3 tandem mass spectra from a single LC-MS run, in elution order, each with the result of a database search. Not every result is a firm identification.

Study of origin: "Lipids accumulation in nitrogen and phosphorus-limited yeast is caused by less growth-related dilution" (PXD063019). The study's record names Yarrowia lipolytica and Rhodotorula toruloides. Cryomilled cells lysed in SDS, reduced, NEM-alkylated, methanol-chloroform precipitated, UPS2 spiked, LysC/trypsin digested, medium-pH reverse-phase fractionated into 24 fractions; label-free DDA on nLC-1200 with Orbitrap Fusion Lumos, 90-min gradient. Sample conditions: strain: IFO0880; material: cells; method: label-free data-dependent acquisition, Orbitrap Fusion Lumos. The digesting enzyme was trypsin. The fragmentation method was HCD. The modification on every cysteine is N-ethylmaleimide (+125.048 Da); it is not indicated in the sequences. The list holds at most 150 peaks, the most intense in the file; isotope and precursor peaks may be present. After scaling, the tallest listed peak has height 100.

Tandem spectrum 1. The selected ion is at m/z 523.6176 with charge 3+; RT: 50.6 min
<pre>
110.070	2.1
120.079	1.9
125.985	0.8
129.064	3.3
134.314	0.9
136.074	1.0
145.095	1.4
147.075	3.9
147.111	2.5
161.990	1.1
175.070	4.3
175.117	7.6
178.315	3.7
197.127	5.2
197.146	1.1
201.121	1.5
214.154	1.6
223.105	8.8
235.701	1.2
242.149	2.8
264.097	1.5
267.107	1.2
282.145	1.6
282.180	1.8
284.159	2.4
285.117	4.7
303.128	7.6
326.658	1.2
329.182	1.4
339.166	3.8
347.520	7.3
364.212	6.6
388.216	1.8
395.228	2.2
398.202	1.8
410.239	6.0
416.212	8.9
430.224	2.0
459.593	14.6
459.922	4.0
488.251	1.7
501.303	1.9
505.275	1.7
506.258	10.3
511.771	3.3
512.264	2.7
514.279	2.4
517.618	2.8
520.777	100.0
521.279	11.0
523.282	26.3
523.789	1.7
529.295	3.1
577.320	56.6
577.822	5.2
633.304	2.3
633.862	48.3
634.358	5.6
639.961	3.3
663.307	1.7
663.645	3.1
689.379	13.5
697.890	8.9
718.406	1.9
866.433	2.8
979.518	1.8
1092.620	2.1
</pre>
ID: SSQLLPTDAIRPDR
Estimated confidence: 90%
Could also be: none in contention
Chemical formula: C66H113N21O23
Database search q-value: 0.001
Peak annotations:
ion	m/z
a2	147.075
b2	175.070
y1	175.117
internal-QL-CO	214.154
internal-QL	242.149
b3-H2O	285.117
b3	303.128
internal-SQL	329.182
y6²⁺	364.212
a4	388.216
b4-H2O	398.202
b4	416.212
a5	501.303
y9-H2O²⁺	511.771
b5-NH3	512.264
parent-H2O³⁺	517.618
y9²⁺	520.777
y9²⁺ isotope	521.279
b5	529.295
y10²⁺	577.320
y10²⁺ isotope	577.822
y11²⁺	633.862
y11²⁺ isotope	634.358
y12-NH3²⁺	689.379
y12²⁺	697.890

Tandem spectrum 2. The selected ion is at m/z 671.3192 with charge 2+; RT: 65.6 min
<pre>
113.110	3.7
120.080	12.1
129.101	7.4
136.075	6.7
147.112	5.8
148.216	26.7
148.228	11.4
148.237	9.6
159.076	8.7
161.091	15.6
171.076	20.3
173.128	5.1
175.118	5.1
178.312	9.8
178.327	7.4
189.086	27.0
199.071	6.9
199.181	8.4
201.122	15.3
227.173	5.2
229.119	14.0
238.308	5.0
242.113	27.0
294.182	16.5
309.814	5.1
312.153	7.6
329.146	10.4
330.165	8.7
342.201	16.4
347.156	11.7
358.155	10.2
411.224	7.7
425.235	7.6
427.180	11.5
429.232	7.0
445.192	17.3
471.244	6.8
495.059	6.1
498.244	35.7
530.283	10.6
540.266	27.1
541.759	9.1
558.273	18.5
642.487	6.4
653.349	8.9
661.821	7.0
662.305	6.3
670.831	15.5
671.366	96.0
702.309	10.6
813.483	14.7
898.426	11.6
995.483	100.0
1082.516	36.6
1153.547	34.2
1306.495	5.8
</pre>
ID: TSASPNDFLDFK
Estimated confidence: 98%
Could also be: none in contention
Chemical formula: C60H88N14O21
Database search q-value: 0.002
Peak annotations:
ion	m/z
imm F	120.080
y1-H2O	129.101
y1	147.112
internal-SA	159.076
a2	161.091
b2-H2O	171.076
b2	189.086
internal-LD-CO	201.122
internal-LD	229.119
b3-H2O	242.113
y2	294.182
b4-H2O	329.146
b4	347.156
y8²⁺	498.244
y9²⁺	541.759
parent-H2O²⁺	662.305
internal-PNDFLD	702.309
y7	898.426
y8	995.483
y9	1082.516
y10	1153.547

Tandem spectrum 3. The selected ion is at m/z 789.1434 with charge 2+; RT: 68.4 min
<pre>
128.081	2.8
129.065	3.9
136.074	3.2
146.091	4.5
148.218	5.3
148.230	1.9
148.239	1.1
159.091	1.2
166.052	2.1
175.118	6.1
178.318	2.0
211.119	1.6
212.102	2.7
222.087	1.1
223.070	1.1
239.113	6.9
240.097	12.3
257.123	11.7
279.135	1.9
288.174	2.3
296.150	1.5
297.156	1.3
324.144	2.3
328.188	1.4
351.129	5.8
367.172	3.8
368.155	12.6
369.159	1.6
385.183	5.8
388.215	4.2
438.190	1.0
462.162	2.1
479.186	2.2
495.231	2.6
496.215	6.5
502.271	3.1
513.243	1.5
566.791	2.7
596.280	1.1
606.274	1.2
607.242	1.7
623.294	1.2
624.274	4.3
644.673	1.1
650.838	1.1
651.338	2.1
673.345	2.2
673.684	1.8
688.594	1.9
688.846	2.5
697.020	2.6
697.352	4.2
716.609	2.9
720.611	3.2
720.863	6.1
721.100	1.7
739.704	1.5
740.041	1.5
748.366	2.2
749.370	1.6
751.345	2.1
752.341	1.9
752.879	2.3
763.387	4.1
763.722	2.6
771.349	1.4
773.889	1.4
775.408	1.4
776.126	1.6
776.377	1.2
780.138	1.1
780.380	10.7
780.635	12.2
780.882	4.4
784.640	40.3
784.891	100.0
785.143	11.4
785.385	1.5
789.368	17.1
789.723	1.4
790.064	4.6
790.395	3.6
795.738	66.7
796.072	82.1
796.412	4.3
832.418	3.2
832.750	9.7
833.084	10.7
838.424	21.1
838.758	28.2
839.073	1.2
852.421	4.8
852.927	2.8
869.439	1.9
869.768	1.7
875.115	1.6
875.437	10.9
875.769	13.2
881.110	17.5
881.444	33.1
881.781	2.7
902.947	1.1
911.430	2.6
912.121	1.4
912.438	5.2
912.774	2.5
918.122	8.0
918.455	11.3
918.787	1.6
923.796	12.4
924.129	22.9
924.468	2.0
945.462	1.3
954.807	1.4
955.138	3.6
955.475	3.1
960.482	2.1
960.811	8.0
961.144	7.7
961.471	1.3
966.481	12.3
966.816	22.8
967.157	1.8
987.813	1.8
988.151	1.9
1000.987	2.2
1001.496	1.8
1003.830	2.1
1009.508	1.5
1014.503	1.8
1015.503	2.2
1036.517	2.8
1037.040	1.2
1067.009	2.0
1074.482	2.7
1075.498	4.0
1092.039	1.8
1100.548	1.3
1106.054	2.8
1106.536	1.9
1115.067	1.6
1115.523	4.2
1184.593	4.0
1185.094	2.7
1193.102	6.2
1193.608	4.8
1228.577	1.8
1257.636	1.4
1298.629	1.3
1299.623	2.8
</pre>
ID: not identified